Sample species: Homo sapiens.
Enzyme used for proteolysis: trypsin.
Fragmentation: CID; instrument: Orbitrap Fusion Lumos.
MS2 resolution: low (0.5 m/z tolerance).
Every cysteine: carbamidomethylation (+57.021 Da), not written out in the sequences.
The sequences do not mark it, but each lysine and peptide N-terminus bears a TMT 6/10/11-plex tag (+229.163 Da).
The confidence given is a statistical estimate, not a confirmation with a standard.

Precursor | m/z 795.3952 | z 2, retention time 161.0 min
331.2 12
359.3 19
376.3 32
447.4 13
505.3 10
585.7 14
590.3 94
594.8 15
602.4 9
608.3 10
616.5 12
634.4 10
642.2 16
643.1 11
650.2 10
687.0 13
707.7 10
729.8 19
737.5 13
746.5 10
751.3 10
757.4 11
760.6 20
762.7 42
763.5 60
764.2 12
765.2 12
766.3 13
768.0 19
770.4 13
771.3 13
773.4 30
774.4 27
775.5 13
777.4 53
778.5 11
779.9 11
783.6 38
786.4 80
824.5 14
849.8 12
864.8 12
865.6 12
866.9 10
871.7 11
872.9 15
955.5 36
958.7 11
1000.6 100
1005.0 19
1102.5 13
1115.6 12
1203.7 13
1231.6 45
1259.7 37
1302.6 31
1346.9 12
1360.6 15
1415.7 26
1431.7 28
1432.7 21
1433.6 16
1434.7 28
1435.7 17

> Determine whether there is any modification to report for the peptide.
The answer is no.

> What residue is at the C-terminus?
It is arginine (R).

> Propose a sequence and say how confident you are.
TGSDFSMFEALR [99%]

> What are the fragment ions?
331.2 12 b(1)
359.3 19 y(3)
376.3 32 ?
447.4 13 a(3)
505.3 10 ?
585.7 14 ?
590.3 94 b(4)
594.8 15 ?
602.4 9 ?
608.3 10 ?
616.5 12 ?
634.4 10 ?
642.2 16 ?
643.1 11 ?
650.2 10 ?
687.0 13 ?
707.7 10 ?
729.8 19 ?
737.5 13 b(5)
746.5 10 ?
751.3 10 ?
757.4 11 ?
760.6 20 ?
762.7 42 ?
763.5 60 ?
764.2 12 ?
765.2 12 ?
766.3 13 ?
768.0 19 ?
770.4 13 ?
771.3 13 ?
773.4 30 ?
774.4 27 ?
775.5 13 ?
777.4 53 ?
778.5 11 ?
779.9 11 ?
783.6 38 ?
786.4 80 precursor-H2O++
824.5 14 b(6)
849.8 12 ?
864.8 12 ?
865.6 12 ?
866.9 10 ?
871.7 11 ?
872.9 15 ?
955.5 36 b(7)
958.7 11 ?
1000.6 100 y(8)
1005.0 19 ?
1102.5 13 b(8)
1115.6 12 y(9)
1203.7 13 ?
1231.6 45 b(9)
1259.7 37 y(11)
1302.6 31 b(10)
1346.9 12 ?
1360.6 15 ?
1415.7 26 b(11)
1431.7 28 ?
1432.7 21 ?
1433.6 16 ?
1434.7 28 ?
1435.7 17 ?

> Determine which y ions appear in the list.
y3, y8, y9 and y11.